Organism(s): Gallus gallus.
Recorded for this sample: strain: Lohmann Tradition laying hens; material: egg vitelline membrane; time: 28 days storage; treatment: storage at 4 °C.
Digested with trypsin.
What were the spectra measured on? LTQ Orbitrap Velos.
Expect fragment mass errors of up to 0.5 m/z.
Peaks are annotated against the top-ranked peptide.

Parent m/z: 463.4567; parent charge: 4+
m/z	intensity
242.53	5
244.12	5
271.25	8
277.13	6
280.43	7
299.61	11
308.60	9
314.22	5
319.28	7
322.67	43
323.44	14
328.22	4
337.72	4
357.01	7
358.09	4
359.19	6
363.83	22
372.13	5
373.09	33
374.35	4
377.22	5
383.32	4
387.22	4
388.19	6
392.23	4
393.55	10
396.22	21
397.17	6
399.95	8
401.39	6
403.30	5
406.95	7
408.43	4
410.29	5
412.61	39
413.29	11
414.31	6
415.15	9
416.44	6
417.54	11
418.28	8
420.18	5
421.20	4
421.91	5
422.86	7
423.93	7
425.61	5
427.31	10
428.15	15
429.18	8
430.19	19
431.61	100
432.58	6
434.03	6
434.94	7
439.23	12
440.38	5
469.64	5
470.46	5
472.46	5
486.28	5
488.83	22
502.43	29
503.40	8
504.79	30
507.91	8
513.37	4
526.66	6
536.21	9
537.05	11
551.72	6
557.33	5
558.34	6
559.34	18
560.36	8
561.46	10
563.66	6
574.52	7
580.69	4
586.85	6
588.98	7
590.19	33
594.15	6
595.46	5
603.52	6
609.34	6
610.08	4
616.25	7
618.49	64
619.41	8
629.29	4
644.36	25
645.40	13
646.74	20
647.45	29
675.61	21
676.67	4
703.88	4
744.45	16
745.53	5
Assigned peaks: y5 (647.45) | y6 +P (744.45) | y9²⁺ +EKA (537.05) | y10²⁺ +Y (618.49) | y10³⁺ (412.61) | y11³⁺ +G (431.61) | b3 +EEN (373.09) | b4 +G (430.19) | b5 +E (559.34) | b6 +G (616.25) | b12²⁺ or y11²⁺ (646.74) | y6+i (745.53)
Interpretation: EENGEGYEKAPSYSYK
Estimated probability: 0.99
Mods: none; Calculated mass: 1849.8006 Da; Share of listed intensity explained: 32%; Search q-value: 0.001; Protein match: MCF.2 cell line derived transforming sequence like (MCF2L, A0A8V0YX46); Position in protein: 920-935; Measured neutral mass: 1849.798 Da; Order taken from the database: E1-N3, E8-A10, S12-K16